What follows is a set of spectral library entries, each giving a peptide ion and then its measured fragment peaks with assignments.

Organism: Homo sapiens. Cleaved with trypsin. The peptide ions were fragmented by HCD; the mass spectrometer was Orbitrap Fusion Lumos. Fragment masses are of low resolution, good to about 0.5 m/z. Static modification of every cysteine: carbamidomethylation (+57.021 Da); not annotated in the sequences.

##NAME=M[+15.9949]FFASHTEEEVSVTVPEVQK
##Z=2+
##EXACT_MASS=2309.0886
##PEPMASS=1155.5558
m/z | intensité | attribution
227.1 | 17 | 
257.3 | 8 | y(2)-H2O
258.1 | 11 | y(2)-NH3
267.1 | 8 | a(2)
275.2 | 13 | y(2)
295.2 | 10 | b(2)
326.2 | 16 | 
374.3 | 15 | y(3)
442.2 | 9 | b(3)
454.3 | 11 | 
458.2 | 8 | 
600.4 | 100 | y(5)
601.4 | 21 | y(5) isotope
699.4 | 8 | y(6)
706.6 | 7 | b(12)^2
800.4 | 10 | y(7)
899.6 | 7 | y(8)
967.3 | 7 | b(8)
986.6 | 12 | y(9)
1057.7 | 8 | 
1114.7 | 10 | 
1123.8 | 25 | 
1137.7 | 8 | 
1146.9 | 13 | 
1225.5 | 12 | b(10)
1260.6 | 8 | 
1324.6 | 17 | b(11)
1325.5 | 10 | b(11) isotope
1428.7 | 7 | 
1492.7 | 10 | b(13)-H2O
1529.8 | 8 | 
1573.8 | 8 | y(14)
1574.9 | 7 | y(14) isotope
1593.7 | 7 | b(14)-H2O
1594.7 | 7 | 
1611.7 | 9 | b(14)
1628.9 | 7 | 
1692.8 | 15 | b(15)-H2O
1693.9 | 10 | b(15)-H2O isotope
1710.9 | 7 | 
Confidence: 0.99

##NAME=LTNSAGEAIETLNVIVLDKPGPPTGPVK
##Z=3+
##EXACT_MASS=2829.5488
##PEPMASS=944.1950
m/z | intensité | attribution
185.1 | 17 | 
187.2 | 28 | a(2)
202.2 | 17 | 
215.1 | 32 | b(2)
285.1 | 17 | 
311.2 | 20 | b(3)-H2O
329.3 | 25 | b(3)
330.2 | 16 | 
398.3 | 20 | b(4)-H2O
695.4 | 23 | y(7)
696.5 | 19 | 
849.5 | 100 | y(9)
850.5 | 50 | y(9) isotope
851.4 | 16 | 
873.3 | 16 | 
923.4 | 19 | y(18)^2
977.6 | 43 | y(10)
978.7 | 30 | y(10) isotope
987.9 | 42 | y(19)^2
1044.4 | 24 | y(20)^2
1045.3 | 16 | 
1079.9 | 26 | y(21)^2
1080.7 | 22 | 
1092.6 | 34 | y(11)
1093.6 | 18 | y(11) isotope
1144.5 | 24 | y(22)^2
1173.0 | 51 | y(23)^2
1173.7 | 26 | 
1205.7 | 55 | y(12)
1206.7 | 40 | y(12) isotope
1208.8 | 31 | 
1243.7 | 24 | 
1304.8 | 64 | y(13)
1305.8 | 42 | y(13) isotope
1306.8 | 23 | 
1417.9 | 58 | y(14)
1418.9 | 46 | y(14) isotope
1516.9 | 18 | y(15)
1630.9 | 26 | y(16)
1632.0 | 30 | y(16) isotope
Confidence: 0.99

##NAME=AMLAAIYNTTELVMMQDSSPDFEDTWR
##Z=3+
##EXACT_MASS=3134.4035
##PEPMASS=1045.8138
m/z | intensité | attribution
175.1 | 20 | y(1)
203.1 | 20 | b(2)
244.1 | 10 | 
316.2 | 22 | b(3)
327.3 | 12 | 
387.2 | 16 | b(4)
430.3 | 12 | a(5)
458.2 | 27 | b(5)
462.3 | 22 | y(3)
526.2 | 11 | 
533.5 | 10 | y(8)^2
571.3 | 20 | b(6)
577.3 | 14 | y(4)
706.4 | 17 | y(5) or a(7)
853.4 | 41 | y(6)
854.4 | 16 | y(6) isotope
949.4 | 11 | b(9) or b(17)^2
968.5 | 13 | y(7)
1065.5 | 100 | y(8)
1066.5 | 62 | y(8) isotope
1067.5 | 16 | 
1152.5 | 29 | y(9)
1153.6 | 17 | y(9) isotope
1158.8 | 10 | 
1179.7 | 12 | b(11)
1239.5 | 46 | y(10)
1240.6 | 31 | y(10) isotope
1241.6 | 10 | 
1292.7 | 10 | b(12)
1354.6 | 43 | y(11)
1355.6 | 29 | y(11) isotope
1356.6 | 12 | 
1465.6 | 21 | y(12)-NH3
1466.7 | 11 | y(12)-NH3 isotope
1482.7 | 21 | y(12)
1483.7 | 19 | y(12) isotope
1613.7 | 17 | y(13)
1614.7 | 17 | y(13) isotope
1744.7 | 11 | y(14)
1745.7 | 16 | 
Confidence: 0.99